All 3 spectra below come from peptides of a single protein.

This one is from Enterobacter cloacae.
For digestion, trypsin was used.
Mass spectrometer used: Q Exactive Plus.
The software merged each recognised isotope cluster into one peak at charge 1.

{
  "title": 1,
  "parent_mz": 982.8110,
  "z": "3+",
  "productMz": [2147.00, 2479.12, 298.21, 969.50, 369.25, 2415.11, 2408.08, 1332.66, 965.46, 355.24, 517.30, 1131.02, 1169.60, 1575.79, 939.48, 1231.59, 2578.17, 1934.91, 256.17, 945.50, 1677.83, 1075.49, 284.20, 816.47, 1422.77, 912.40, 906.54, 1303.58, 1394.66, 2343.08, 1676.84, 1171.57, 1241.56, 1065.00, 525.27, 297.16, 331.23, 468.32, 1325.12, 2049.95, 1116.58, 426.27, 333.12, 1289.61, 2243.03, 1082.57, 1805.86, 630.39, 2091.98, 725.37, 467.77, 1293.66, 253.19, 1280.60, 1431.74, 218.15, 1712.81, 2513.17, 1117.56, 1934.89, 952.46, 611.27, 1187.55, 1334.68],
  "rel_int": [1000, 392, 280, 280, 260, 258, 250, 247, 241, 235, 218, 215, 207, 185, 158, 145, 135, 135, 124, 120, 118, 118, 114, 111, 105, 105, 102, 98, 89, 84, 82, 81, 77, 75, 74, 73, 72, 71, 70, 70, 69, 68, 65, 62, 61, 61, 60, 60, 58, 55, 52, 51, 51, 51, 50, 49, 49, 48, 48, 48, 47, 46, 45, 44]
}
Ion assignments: y2 at 218.15 | internal AIA at 256.17 | internal IAV at 284.20 | b3 at 298.21 | y3 at 331.23 | internal AM[Oxidation]N at 333.12 | internal AIAV at 355.24 | b4 at 369.25 | b5 at 468.32 | y5 at 517.30 | y6 at 630.39 | y7 at 816.47 | y8 at 945.50 | y19-H2O++ at 1065.00 | y9 at 1082.57 | y20++ at 1131.02 | y10 at 1169.60 | y23-H2O++ at 1280.60 | y23++ at 1289.61 | y24++ at 1325.12 | y11 at 1332.66 | y12 at 1431.74 | y14 at 1575.79 | y15 at 1676.84 | y16 at 1805.86 | y17 at 1934.91 | y18 at 2049.95 | y19 at 2147.00 | y20-H2O at 2243.03 | y21 at 2408.08 | y22-CH4SO at 2415.11 | y22 at 2479.12 | y23 at 2578.17
Best match: LAIAVAM[Oxidation]NPDEETGSVYSHEWIGELAK
Match probability: 0.99

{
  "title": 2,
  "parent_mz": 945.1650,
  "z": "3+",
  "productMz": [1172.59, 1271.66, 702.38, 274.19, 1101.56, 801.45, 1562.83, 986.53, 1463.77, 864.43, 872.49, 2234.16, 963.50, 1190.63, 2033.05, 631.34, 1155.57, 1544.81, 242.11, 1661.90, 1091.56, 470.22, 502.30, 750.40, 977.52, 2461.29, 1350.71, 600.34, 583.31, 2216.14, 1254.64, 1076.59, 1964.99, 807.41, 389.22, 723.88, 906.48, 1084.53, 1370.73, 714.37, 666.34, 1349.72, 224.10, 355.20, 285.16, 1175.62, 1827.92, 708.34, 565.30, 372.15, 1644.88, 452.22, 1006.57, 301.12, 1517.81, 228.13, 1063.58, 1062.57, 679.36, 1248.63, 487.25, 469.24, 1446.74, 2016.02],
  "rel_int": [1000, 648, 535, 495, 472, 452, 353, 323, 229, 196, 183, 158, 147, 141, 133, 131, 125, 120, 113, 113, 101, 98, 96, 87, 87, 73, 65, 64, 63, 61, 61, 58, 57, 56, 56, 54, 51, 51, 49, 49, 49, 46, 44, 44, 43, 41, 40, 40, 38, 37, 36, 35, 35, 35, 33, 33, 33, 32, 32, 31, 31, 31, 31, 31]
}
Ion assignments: internal LN at 228.13 | b3-H2O at 242.11 | y2 at 274.19 | internal NIG at 285.16 | internal ADN at 301.12 | b4-H2O at 355.20 | internal ADNA at 372.15 | y3 at 389.22 | b5-H2O at 469.24 | b5-NH3 at 470.22 | b5 at 487.25 | y4 at 502.30 | b6-NH3 at 583.31 | b6 at 600.34 | y5 at 631.34 | y6 at 702.38 | b16-NH3++ at 723.88 | y7 at 801.45 | y8 at 872.49 | y9 at 986.53 | b10 at 1006.57 | b11 at 1063.58 | y10-NH3 at 1084.53 | y10 at 1101.56 | y11-NH3 at 1155.57 | y11 at 1172.59 | y12-NH3 at 1254.64 | y12 at 1271.66 | b15 at 1349.72 | y13 at 1370.73 | b16-NH3 at 1446.74 | b16 at 1463.77 | b17-H2O at 1544.81 | b17 at 1562.83 | b18-NH3 at 1644.88 | b18 at 1661.90 | y19 at 1827.92 | y20 at 1964.99 | b22-NH3 at 2016.02 | b22 at 2033.05 | y23-H2O at 2216.14 | y23 at 2234.16 | y25 at 2461.29
Best match: GTTLNIGVIHGGSAANVVADNAVAELDVR
Match probability: 0.99

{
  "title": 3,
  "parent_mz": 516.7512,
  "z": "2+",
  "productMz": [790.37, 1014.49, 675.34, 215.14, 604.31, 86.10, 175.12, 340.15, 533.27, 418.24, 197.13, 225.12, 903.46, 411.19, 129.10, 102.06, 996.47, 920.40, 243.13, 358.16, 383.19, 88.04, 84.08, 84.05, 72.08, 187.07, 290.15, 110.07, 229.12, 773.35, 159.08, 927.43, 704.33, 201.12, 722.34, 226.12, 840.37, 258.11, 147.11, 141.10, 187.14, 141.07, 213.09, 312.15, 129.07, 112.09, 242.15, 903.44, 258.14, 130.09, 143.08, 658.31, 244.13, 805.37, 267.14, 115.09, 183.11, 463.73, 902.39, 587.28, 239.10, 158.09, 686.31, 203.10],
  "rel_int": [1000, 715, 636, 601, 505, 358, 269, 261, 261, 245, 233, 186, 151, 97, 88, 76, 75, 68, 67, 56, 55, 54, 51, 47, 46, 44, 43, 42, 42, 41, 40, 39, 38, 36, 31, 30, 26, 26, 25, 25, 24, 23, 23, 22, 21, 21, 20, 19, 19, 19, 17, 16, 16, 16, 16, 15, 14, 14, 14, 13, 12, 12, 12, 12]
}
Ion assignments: E-H2O immonium at 84.05 | K-NH3 immonium at 84.08 | L/I immonium at 86.10 | D immonium at 88.04 | a1 at 102.06 | R-NH3 immonium at 112.09 | internal AA-CO at 115.09 | internal AA at 143.08 | y1-NH3 at 158.09 | internal DA-CO at 159.08 | y1 at 175.12 | internal DA at 187.07 | internal LD-CO at 201.12 | a2 at 215.14 | b2-H2O at 225.12 | internal LD at 229.12 | b2 at 243.13 | internal DK at 244.13 | internal DAA at 258.11 | y4++ at 267.14 | y2 at 290.15 | b3-H2O at 340.15 | b3 at 358.16 | b4-H2O at 411.19 | y3 at 418.24 | y4 at 533.27 | y5-NH3 at 587.28 | y5 at 604.31 | y6-NH3 at 658.31 | y6 at 675.34 | y7-NH3 at 773.35 | y7 at 790.37 | y8 at 903.46
Best match: ELDAADKDR
Match probability: 0.99

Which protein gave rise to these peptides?
M20 family metallopeptidase (HWQ14_21415, A0A7H8UJM7).

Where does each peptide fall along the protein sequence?
ELDAADKDR (118-126), LAIAVAMNPDEETGSVYSHEWIGELAK (127-153), GTTLNIGVIHGGSAANVVADNAVAELDVR (221-249).

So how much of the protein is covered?
65 of its 370 residues (18%).